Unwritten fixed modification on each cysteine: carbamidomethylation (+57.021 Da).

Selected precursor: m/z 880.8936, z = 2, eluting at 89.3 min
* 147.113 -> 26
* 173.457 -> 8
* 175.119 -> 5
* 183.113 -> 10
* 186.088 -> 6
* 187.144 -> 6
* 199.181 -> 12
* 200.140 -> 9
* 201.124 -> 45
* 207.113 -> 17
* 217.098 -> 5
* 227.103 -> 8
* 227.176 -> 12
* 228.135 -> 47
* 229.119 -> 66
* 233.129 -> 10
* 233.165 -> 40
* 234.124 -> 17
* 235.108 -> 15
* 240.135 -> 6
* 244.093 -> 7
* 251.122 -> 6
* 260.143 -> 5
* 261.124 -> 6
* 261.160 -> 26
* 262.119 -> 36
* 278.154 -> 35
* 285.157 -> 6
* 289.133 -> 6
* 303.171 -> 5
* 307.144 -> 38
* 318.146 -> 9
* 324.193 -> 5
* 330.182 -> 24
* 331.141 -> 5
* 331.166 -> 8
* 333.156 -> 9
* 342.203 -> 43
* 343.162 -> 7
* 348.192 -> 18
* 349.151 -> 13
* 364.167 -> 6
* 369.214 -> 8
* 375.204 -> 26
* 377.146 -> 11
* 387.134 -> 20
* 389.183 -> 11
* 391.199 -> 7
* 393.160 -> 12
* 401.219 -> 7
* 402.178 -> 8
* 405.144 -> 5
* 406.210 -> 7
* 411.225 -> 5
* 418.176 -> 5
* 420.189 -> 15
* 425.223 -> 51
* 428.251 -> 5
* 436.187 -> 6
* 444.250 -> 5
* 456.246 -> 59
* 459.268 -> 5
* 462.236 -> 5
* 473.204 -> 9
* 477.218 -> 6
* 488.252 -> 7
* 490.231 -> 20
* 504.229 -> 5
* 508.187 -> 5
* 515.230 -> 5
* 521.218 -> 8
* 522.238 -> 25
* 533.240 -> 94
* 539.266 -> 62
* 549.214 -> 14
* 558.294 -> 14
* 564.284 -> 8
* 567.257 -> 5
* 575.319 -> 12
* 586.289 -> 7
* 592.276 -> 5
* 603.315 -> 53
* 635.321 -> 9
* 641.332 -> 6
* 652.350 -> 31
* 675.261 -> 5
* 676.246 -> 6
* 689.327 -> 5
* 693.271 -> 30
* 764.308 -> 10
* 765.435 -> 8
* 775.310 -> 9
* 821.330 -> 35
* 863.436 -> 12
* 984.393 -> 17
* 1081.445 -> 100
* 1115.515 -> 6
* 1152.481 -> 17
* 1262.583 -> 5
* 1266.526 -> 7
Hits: {"LFSFNAPYGACPECK": "secure, 99%"}
Modified residues: only the fixed ones; Chemical formula: C79H113N19O23S2; Theoretical neutral mass: 1759.7698 Da; Explained intensity: 37%; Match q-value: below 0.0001; Protein match: UvrABC system protein A (uvrA, D5RCJ7); Measured neutral mass: 1759.773 Da; Order not shown by the fragments: L1-F2
Fragment assignments:
147.113,y1
233.165,a2
261.160,b2
289.133,y2-H2O
307.144,y2
318.146,int PYG
330.182,b3-H2O
331.141,int SFN-H2O
333.156,int FNA
348.192,b3
349.151,int SFN
387.134,int CPE
389.183,int APYG
418.176,y3-H2O
420.189,int SFNA
436.187,y3
515.230,y4-H2O
533.240,y4
549.214,int PYGAC
592.276,b5-NH3
675.261,y5-H2O
676.246,y5-NH3
693.271,y5
764.308,y6
821.330,y7
984.393,y8
1081.445,y9
1152.481,y10
1266.526,y11

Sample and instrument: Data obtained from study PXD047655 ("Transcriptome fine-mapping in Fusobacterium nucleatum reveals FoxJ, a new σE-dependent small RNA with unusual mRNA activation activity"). Species sampled: Fusobacterium nucleatum subsp. nucleatum ATCC 23726. Conditions of this sample: strain: ATCC 23726; material: cells; genome: NZ_CP028109.1. Proteins were subjected to digestion with trypsin. Spectra were recorded on Orbitrap Fusion using HCD fragmentation.